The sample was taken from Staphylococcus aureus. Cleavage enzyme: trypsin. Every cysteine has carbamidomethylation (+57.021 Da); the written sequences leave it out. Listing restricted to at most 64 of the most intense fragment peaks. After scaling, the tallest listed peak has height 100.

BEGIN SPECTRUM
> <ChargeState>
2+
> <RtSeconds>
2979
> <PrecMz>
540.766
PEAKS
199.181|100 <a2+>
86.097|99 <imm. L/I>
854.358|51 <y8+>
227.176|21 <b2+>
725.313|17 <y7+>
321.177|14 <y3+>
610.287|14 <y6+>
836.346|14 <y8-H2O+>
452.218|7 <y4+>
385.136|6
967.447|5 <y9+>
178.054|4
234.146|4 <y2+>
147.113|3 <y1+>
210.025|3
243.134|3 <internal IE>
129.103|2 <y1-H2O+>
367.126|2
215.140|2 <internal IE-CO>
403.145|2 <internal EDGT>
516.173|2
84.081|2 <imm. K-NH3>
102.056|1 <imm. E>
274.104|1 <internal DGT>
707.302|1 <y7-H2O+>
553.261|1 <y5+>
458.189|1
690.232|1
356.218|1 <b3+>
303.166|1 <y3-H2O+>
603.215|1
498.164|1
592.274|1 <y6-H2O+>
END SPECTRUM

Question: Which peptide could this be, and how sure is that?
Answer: LIEDGTMSSK
Chance of being right: 99%